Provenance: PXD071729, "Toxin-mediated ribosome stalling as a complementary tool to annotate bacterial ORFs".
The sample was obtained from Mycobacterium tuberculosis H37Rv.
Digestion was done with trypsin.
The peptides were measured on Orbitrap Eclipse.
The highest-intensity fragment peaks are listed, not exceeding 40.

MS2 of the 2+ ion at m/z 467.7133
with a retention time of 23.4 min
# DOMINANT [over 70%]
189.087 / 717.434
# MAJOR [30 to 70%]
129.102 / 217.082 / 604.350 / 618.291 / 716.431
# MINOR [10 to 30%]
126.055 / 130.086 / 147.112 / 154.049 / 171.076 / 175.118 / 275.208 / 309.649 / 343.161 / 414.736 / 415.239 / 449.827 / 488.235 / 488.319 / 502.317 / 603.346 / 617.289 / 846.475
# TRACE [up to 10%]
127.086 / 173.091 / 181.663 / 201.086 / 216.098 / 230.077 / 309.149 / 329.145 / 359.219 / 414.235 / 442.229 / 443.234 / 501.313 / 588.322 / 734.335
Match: AEVM[Oxidation]PEDK, probability 0.90
Formula: C38H63N9O16S
Calculated monoisotopic mass: 933.4113 Da
Error: +0.7 ppm
Protein match: Manganese-exporting P-type ATPase (ctpC, P9WPT5)
Interpreted peaks:
y1-H2O+: 129.102
y4+: 488.235
y1+: 147.112
y1-NH3+: 130.086
a2+: 173.091
b2+: 201.086
y6+: 734.335